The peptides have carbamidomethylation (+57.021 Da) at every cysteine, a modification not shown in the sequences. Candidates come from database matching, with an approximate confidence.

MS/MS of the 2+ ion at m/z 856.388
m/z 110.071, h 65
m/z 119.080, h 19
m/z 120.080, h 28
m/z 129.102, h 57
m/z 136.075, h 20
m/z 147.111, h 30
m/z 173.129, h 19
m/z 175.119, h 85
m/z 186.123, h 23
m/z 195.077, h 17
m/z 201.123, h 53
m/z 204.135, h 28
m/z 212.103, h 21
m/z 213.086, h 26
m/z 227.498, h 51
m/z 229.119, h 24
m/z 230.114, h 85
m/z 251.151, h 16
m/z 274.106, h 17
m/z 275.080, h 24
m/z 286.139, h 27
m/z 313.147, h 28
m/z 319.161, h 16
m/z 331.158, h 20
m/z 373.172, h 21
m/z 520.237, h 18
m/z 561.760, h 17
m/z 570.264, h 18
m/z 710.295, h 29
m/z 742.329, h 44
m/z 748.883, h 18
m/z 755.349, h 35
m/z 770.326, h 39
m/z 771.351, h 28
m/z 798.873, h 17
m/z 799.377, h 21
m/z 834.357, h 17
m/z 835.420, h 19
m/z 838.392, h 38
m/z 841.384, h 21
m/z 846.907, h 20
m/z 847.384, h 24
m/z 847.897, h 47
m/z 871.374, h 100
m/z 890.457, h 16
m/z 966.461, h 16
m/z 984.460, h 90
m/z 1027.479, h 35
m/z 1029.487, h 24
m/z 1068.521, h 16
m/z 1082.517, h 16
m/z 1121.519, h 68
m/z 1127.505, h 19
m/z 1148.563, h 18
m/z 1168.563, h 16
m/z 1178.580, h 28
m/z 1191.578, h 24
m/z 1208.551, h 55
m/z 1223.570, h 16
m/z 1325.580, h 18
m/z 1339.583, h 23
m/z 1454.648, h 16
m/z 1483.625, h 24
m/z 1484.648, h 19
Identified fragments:
mz,ion
175.119,y1
520.237,y4
770.326,y6
871.374,y7
984.460,y8
1121.519,y9
1208.551,y10
1339.583,y11
1483.625,y13
742.329,y13 2+
798.873,y14 2+
229.119,b2
286.139,b3
373.172,b4
841.384,b8
966.461,y8-H2O
710.295,b7-H2O
201.123,a2
847.384,prec-H2O 2+
251.151,int(HL)
110.071,imm(H)
136.075,imm(Y)
799.377,y14 2+ isotope
Proposed peptide: DLGSMSHLTSYETDR
Confidence: secure
Runners-up: none close
Formula: C70H110N20O28S; Monoisotopic mass: 1710.7519 Da; Bond coverage: 11 of 14; Species: Bos taurus; Observed mass: 1710.761 Da

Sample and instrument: The sample originates from Bos taurus. Sample details: strain: Holstein; material: rumen epithelium. For digestion, trypsin was used. Acquired on Q Exactive HF with HCD.